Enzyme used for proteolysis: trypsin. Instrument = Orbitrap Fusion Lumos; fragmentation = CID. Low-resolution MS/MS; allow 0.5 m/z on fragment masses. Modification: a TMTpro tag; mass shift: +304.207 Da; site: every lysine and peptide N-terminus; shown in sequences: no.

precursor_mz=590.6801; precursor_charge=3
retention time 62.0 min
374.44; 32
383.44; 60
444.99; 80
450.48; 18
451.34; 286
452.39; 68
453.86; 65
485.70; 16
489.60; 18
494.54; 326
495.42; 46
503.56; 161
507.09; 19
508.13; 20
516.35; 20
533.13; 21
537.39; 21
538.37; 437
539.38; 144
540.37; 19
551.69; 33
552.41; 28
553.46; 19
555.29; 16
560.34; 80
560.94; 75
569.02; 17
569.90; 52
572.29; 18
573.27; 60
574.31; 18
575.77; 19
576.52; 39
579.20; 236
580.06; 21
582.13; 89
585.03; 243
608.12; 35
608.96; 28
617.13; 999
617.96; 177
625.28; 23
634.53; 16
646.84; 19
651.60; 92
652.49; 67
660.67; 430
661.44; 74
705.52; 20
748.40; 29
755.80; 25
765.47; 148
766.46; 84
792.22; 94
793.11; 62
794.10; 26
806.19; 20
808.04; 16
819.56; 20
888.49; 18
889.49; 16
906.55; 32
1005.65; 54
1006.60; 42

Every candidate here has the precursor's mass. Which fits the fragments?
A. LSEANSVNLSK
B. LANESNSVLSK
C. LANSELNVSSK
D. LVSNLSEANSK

A, which is LSEANSVNLSK. Matching the b and y ions to the spectrum gives 12 for A, 5 for B, 6 for C and 3 for D.

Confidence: 99%
Labelled peaks: 444.99 (b6-H2O 2+), 451.34 (y1), 452.39 (y1 isotope), 453.86 (b6 2+), 494.54 (b7-H2O 2+), 503.56 (b7 2+), 538.37 (y2), 539.38 (y2 isotope), 585.03 (precursor-H2O 3+), 617.13 (b9 2+), 651.60 (y3 or b10-H2O 2+), 660.67 (b10 2+), 765.47 (y4), 766.46 (y4 isotope), 906.55 (b6), 1005.65 (b7), 1006.60 (b7 isotope)